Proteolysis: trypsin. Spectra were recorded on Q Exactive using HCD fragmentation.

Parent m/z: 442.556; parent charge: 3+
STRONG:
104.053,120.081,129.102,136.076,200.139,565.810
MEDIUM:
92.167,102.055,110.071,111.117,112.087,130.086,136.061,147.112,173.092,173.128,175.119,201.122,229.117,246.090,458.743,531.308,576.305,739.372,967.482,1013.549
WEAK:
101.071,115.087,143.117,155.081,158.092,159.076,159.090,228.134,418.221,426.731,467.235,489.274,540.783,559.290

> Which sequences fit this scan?
MNIDLYSDRAK
ID confidence: almost certain, 99%
Not ruled out: none

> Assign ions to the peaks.
104.053: immonium M, 112.087: immonium R-NH3, 129.102: y1-H2O, 130.086: y1-NH3, 136.076: immonium Y, 147.112: y1, 200.139: y2-H2O, 201.122: y2-NH3, 246.090: b2, 418.221: y7-NH3++, 426.731: y7++, 489.274: y4, 540.783: y9++, 576.305: y5, 739.372: y6, 967.482: y8

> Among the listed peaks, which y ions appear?
y1, y4, y5, y6, y7, y8 and y9.

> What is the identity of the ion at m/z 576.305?
That's y5 at m/z 576.305, in other words the last 5 residues (SDRAK), charge 1+.

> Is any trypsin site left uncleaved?
After R9; 1 in total.